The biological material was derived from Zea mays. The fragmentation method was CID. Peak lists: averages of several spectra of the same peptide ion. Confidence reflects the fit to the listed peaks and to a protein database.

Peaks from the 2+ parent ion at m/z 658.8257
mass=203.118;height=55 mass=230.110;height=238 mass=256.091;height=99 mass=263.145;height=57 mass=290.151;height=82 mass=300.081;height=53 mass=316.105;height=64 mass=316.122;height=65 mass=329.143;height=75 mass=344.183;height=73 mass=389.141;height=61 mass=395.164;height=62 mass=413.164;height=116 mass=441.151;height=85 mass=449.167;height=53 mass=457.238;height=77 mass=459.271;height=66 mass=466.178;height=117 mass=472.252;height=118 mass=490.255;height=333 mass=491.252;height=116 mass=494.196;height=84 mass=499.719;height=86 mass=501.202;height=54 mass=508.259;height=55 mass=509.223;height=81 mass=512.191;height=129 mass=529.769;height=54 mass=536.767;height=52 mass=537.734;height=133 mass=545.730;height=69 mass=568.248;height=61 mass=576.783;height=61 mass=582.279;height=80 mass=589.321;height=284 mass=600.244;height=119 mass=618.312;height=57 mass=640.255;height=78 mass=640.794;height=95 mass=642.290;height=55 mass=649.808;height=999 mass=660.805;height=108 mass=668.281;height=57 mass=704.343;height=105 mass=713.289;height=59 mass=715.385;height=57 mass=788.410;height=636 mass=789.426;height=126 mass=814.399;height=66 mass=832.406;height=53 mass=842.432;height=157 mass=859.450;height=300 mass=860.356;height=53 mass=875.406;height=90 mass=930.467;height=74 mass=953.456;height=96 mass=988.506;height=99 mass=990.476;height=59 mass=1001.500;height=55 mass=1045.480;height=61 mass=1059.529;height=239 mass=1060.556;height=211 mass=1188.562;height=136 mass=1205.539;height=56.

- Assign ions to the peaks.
  490.255 -> y4 | 589.321 -> y5 +V | 788.410 -> y7 +QA | 859.450 -> y8 +A | 988.506 -> y9 +E | 1059.529 -> y10 +A | 1188.562 -> y11 +E | 329.143 -> b3 +QEA | 344.183 -> y3-17 | 472.252 -> y4-18 | 842.432 -> y8-17 | 441.151 -> b4-17 | 512.191 -> b5-17 | 640.255 -> b6-17 | 230.110 -> a2 | 649.808 -> p-18^2 | 491.252 -> y4 isotope | 789.426 -> y7 isotope

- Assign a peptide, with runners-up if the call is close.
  {"QEAEAQAVEVSR": "99%"}

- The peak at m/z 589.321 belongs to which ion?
  At m/z 589.321 the ion is y5, which denotes the last 5 residues (VEVSR), charge 1+.